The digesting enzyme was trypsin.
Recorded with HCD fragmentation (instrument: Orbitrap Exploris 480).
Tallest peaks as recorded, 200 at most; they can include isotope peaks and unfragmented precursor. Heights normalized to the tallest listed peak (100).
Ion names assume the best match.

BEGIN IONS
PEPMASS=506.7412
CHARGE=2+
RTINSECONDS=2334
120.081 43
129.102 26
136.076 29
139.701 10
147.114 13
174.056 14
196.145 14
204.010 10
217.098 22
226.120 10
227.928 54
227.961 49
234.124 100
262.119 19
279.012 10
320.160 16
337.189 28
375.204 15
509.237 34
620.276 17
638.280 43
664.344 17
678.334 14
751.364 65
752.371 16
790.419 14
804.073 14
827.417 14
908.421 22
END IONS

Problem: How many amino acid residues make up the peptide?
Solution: Peptide length = 8 residues.

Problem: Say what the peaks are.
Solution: immonium F 120.081, y1-H2O 129.102, y1 147.114, a2 234.124, b2 262.119, y2-NH3 320.160, y2 337.189, b3 375.204, y4 509.237, y5 638.280, y6 751.364, y6+i 752.371

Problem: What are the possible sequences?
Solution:
- NFLEGDW[Trp->Kynurenin]K (confidence 90%)

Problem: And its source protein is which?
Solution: Endophilin-B2 (Sh3glb2, Q8R3V5, Mus musculus), residues 146 to 153 (not unique: other genes encoding it, 2).

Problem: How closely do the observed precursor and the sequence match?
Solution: Calculated m/z: 506.7404; error: +1.7 ppm.

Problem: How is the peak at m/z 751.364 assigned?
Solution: m/z 751.364 is y6: the last 6 residues (LEGDWK), charge 1+.

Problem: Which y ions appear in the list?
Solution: y1, y2, y4, y5 and y6.